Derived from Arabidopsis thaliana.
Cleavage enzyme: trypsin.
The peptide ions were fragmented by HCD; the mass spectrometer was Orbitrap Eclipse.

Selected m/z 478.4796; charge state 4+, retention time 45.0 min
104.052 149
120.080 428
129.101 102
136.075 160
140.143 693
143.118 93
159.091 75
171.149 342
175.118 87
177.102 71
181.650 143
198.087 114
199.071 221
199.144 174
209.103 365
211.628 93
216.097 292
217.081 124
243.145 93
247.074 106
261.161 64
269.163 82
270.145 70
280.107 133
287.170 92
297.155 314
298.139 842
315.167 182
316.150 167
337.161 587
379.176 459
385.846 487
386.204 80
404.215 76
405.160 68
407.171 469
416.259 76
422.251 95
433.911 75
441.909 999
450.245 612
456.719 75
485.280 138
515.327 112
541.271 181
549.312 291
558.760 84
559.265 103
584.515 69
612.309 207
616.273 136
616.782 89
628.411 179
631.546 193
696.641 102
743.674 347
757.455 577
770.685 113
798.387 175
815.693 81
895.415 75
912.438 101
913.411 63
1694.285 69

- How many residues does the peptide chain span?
  The peptide is 16 residues long.

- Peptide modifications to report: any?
  No, none.

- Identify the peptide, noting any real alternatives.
  #1 AHQLVMDGFNWAHEQK - very strong, 99%

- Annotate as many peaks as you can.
  404.22 [y3+] | 541.27 [y4+] | 612.31 [y5+] | 798.39 [y6+] | 912.44 [y7+] | 456.72 [y7++] | 558.76 [y9++] | 616.27 [y10++] | 209.10 [b2+] | 337.16 [b3+] | 450.25 [b4+] | 549.31 [b5+] | 129.10 [y1-H2O+] | 386.20 [y3-H2O+] | 422.25 [a4+] | 104.05 [M immonium] | 120.08 [F immonium] | 159.09 [W immonium] | 559.27 [y9++ iso1]

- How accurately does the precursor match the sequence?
  theoretical_mz=478.4796; error=0.0 ppm.

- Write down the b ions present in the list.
  b2, b3, b4 and b5.